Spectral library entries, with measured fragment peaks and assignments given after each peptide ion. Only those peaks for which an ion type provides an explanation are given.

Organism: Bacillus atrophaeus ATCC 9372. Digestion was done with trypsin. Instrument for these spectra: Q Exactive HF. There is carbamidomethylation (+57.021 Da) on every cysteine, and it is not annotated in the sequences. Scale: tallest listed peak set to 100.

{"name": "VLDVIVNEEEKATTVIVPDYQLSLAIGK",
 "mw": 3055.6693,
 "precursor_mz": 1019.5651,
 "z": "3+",
 "mass": [213.086, 213.159, 314.207, 317.218, 328.186, 376.148, 388.256, 399.260, 413.274, 427.253, 441.270, 501.339, 504.210, 512.346, 540.339, 588.374, 602.830, 617.286, 634.838, 639.403, 652.364, 670.359, 701.452, 711.872, 720.883, 762.401, 811.933, 829.499, 882.495, 992.583, 1107.606, 1140.566, 1187.629, 1204.656, 1303.722, 1339.695, 1416.815, 1422.721, 1440.750, 1515.865, 1523.786, 1524.768, 1640.860, 1853.007],
 "RelativeIntensity": [4, 9, 2, 5, 21, 3, 5, 7, 2, 20, 5, 5, 8, 4, 17, 8, 16, 9, 12, 10, 4, 9, 5, 8, 3, 19, 8, 4, 2, 9, 6, 6, 3, 100, 22, 5, 14, 3, 4, 3, 5, 5, 4, 2],
 "assignment": ["PD internal", "b2", "TVI internal", "y3", "b3", "PDY internal", "y4", "a4", "TVIV internal", "b4", "LDVI internal", "y5", "PDYQ internal", "a5", "b5", "y6", "y11++", "PDYQL internal", "b11++", "b6", "y12++", "b12++", "y7", "b13-H2O++", "b13++", "b14-H2O++", "b15-H2O++", "y8", "b8", "y9", "y10", "b10", "y11-NH3", "y11", "y12", "b12", "y13", "b13-H2O", "b13", "y14", "b14-H2O", "b14-NH3", "b15", "b17"]}
Confidence: 99%

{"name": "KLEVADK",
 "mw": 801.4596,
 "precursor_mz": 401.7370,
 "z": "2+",
 "mass": [84.081, 86.097, 101.108, 129.102, 130.086, 147.113, 225.159, 243.134, 262.139, 333.175, 354.199, 393.226, 432.242, 561.287, 674.367],
 "RelativeIntensity": [100, 8, 9, 55, 19, 20, 4, 4, 8, 12, 5, 23, 9, 14, 9],
 "assignment": ["K-NH3 immonium", "L/I immonium", "a1", "y1-H2O", "y1-NH3", "y1", "b2-NH3", "LE internal", "y2", "y3", "b3-NH3", "precursor-NH3++", "y4", "y5", "y6"]}
Confidence: 99%

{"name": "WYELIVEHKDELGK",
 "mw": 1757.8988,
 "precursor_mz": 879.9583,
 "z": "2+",
 "mass": [129.103, 159.092, 204.133, 293.114, 317.217, 322.154, 350.149, 406.196, 446.257, 479.190, 592.271, 640.863, 689.375, 705.372, 786.912, 787.418, 826.439, 870.946, 871.435, 937.471, 955.477, 1054.553, 1167.627, 1168.635, 1280.709, 1391.750, 1409.750, 1555.785],
 "RelativeIntensity": [23, 31, 30, 11, 14, 84, 44, 20, 19, 84, 45, 12, 17, 34, 12, 16, 37, 19, 38, 14, 49, 100, 46, 48, 30, 15, 37, 14],
 "assignment": ["y1-H2O", "W immonium", "y2", "YE internal", "y3", "a2", "b2", "YEL internal", "y4", "b3", "b4", "y11++", "y6", "b5", "y13++", "y13++ 13C", "y7", "precursor-H2O++", "precursor-NH3++", "y8-H2O", "y8", "y9", "y10", "y10 13C", "y11", "y12-H2O", "y12", "b12"]}
Confidence: 99%